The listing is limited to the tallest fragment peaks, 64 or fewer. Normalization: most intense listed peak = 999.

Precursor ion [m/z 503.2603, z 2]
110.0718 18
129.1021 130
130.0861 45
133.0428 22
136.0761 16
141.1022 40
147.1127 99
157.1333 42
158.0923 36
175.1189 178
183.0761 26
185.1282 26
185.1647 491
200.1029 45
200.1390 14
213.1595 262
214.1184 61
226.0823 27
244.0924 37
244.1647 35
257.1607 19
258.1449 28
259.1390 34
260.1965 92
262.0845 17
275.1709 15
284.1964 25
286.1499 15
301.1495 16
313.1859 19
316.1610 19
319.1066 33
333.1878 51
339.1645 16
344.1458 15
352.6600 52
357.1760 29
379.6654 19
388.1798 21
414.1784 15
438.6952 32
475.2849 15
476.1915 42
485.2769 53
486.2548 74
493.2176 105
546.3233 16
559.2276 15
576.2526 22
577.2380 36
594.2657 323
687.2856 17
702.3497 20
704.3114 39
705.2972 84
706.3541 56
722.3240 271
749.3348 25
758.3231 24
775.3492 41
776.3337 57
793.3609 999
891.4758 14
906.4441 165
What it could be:
1. VLAQTC[+57.0215]GTR | 0.99
Explained intensity: 75%
Bonds covered: 7 of 8
Taxon: Homo sapiens
Observed mass: 1004.506 Da
Order taken from the database: G7-T8
Labelled peaks: 175.1189 (y1) | 333.1878 (y3) | 493.2176 (y4) | 594.2657 (y5) | 722.3240 (y6) | 793.3609 (y7) | 906.4441 (y8) | 213.1595 (b2) | 284.1964 (b3) | 158.0923 (y1-NH3) | 259.1390 (y2-NH3) | 316.1610 (y3-NH3) | 476.1915 (y4-NH3) | 576.2526 (y5-H2O) | 577.2380 (y5-NH3) | 704.3114 (y6-H2O) | 705.2972 (y6-NH3) | 352.6600 (y6-H2O²⁺) | 775.3492 (y7-H2O) | 776.3337 (y7-NH3) | 388.1798 (y7-H2O²⁺) | 185.1647 (a2) | 157.1333 (int. LA-CO) | 185.1282 (int. LA) | 200.1029 (int. AQ) | 262.0845 (int. TC[+57.0215]) | 301.1495 (int. AQT) | 313.1859 (int. LAQ) | 319.1066 (int. TC[+57.0215]G) | 133.0428 (C(cam) immonium)

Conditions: Sample species: Homo sapiens. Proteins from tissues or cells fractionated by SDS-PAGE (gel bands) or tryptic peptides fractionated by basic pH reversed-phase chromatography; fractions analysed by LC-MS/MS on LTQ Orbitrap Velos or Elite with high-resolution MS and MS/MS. The sample: clinical group: histologically normal; time: adult; material: colon; extract: SDS-PAGE gel protein fractionation; method: gel fractionation, LTQ Orbitrap Elite; fraction: 13. Precursor fragmentation: HCD.